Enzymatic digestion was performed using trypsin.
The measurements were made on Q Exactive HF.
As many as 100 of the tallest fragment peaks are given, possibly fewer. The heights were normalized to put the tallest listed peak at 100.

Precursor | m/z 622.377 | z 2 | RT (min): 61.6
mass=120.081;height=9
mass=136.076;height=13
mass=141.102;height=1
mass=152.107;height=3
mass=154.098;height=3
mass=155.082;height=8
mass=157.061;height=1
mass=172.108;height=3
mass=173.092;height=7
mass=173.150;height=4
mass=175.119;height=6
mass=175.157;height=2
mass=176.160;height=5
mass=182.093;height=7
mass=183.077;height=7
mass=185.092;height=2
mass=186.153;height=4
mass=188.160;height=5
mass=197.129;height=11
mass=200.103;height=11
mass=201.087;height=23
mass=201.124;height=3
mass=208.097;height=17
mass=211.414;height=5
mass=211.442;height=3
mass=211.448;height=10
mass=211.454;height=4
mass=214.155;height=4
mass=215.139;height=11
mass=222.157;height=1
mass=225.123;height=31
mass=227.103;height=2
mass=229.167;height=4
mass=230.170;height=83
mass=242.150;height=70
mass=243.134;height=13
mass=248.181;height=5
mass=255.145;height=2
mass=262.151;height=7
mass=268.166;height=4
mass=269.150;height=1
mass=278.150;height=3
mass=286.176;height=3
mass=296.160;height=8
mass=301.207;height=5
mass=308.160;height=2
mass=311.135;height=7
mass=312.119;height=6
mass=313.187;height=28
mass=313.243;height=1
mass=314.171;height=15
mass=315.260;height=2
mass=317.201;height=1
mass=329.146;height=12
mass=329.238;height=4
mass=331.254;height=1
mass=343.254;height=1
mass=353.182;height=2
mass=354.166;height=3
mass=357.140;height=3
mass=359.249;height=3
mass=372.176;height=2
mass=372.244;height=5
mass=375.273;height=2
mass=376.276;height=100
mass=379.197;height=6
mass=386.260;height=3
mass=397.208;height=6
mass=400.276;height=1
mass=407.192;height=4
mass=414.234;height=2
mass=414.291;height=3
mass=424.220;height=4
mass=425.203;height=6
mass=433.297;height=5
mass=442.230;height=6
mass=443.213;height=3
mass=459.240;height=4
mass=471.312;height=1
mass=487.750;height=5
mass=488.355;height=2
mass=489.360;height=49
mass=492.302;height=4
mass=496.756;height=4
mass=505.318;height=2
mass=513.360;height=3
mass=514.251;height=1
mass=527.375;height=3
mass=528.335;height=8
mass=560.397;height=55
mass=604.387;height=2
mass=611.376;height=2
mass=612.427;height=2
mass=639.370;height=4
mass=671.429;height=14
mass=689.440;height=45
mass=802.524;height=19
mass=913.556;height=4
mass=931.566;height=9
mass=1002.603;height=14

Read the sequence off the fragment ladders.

The precursor appears at m/z 622.377 with charge 2+; its neutral mass is 1242.739 Da.

We read the y series from the C-terminus, starting from water plus a proton (19.018):
y1 376.276: +357.258 = K(+229.16)
y2 489.360: +113.084 = L/I
y3 560.397: +71.037 = A
y4 689.440: +129.043 = E
y5 802.524: +113.084 = L/I
y6 931.566: +129.042 = E
y7 1002.603: +71.037 = A
Going from the last y ion to the whole peptide (MH+): 241.14 = a mass that would fit L/I + Q

From the N-terminus, the b series, with one proton (1.007) as its origin:
b2 242.150: +241.143 = a mass that would fit L/I + Q
b3 313.187: +71.037 = A
b4 442.230: +129.043 = E

Putting the steps together: {241.143}AELEALK(tmt). This is not a full sequence. L = Leu or Ile.

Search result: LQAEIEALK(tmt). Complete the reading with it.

- LQ: calculated 241.143, observed 241.143
Its calculated mass is 1242.739 Da, and the precursor gives 1242.739.

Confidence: 99%
Peak identities: y1 at 376.276; y2 at 489.360; y3 at 560.397; y4 at 689.440; y5 at 802.524; y6 at 931.566; y7 at 1002.603; b2 at 242.150; b3 at 313.187; b4 at 442.230; y1-NH3 at 359.249; y4-H2O at 671.429; y6-H2O at 913.556; b2-NH3 at 225.123; b3-NH3 at 296.160; b4-H2O at 424.220; b4-NH3 at 425.203; a2 at 214.155; a4 at 414.234; int. QA-CO at 172.108; int. AE-CO at 173.092; int. AE-H2O at 183.077; int. QA at 200.103; int. AE at 201.087; int. EI-CO at 215.139; int. EI at 243.134; int. QAE-H2O at 311.135; int. AEI at 314.171; int. QAE at 329.146; int. EIE-H2O at 354.166; int. EIE at 372.176; int. AEIE at 443.213; cleaved tag at 230.170